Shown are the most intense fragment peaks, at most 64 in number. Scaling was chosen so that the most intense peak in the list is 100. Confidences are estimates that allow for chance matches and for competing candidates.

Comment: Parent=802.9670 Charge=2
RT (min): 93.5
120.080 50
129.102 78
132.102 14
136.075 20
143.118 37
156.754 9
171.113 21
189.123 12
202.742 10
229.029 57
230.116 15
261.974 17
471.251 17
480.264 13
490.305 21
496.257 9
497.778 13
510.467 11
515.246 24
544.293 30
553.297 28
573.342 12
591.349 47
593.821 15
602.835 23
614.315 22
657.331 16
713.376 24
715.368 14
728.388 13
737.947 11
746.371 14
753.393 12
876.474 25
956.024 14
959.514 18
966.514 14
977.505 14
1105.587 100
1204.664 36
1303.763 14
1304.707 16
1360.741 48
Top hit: KFTITPSTTQVVGIL [near certain]
Chemical formula: C74H125N17O22
Calculated monoisotopic mass: 1603.9185 Da
Precursor mass error: +0.6 ppm
Explained intensity: 57%
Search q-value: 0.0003
Organism: Homo sapiens
Neutral mass: 1603.919 Da
Residues whose order the peaks leave open: K1-I4, P6-T8, T9-Q10, V12-G13
Fragment assignments: 132.102 [y1], 490.305 [b4], 591.349 [b5], 876.474 [b8], 1105.587 [b10], 553.297 [b10^2], 1204.664 [b11], 602.835 [b11^2], 1360.741 [b13], 573.342 [b5-H2O], 959.514 [b9-H2O], 480.264 [b9-H2O^2], 544.293 [b10-H2O^2], 593.821 [b11-H2O^2], 143.118 [internal GI-CO], 171.113 [internal GI], 515.246 [internal PSTTQ], 614.315 [internal PSTTQV], 120.080 [immonium F]

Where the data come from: The sample was sourced from Homo sapiens. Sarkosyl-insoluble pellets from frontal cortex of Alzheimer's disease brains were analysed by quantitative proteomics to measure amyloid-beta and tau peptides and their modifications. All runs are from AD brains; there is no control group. Conditions of this sample: material: frontal cortex; clinical group: Alzheimer's disease. The proteins were cleaved with Lys-N. Instrument: Orbitrap Eclipse, HCD.